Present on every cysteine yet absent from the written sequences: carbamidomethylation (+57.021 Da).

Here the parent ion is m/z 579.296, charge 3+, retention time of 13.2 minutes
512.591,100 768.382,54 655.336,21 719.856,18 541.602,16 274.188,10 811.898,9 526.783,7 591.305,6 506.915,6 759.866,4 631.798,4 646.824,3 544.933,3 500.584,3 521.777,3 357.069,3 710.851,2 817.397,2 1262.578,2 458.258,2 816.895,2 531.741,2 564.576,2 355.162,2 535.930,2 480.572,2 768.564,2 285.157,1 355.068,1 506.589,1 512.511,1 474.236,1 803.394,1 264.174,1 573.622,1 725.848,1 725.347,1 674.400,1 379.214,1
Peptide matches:
#1 LSPEQEHNLREEVR [very strong]
Modifications: none | Formula: C72H118N24O26 | Monoisotopic mass: 1734.8649 Da | Backbone bonds with an ion: 8 of 13 | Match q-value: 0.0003 | Protein match: D-lysine 5,6-aminomutase, alpha subunit (kamD, Q1D462) | Location: 108-121 | Species: Myxococcus xanthus | Neutral mass: 1734.866 Da | Peptide ends: one end was not made by the enzyme | Residues the ladder does not order: N8-E12, V13-R14
What each peak is: y2 at 274.19, internal PEQ at 355.16, y7²⁺ at 458.26, y12³⁺ at 512.59, y8²⁺ at 526.78, y13³⁺ at 541.60, precursor-NH3³⁺ at 573.62, y9²⁺ at 591.31, y10-NH3²⁺ at 646.82, y10²⁺ at 655.34, y11-H2O²⁺ at 710.85, y11²⁺ at 719.86, y12-NH3²⁺ at 759.87, y12²⁺ at 768.38, y13²⁺ at 811.90

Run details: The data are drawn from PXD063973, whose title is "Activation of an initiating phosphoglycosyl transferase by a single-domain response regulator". Sample from Myxococcus xanthus DK 1622. Sample details: strain: DK1622 background; material: cells. The sample was digested using trypsin. The spectra come from Orbitrap Exploris 480, and fragmentation was by HCD.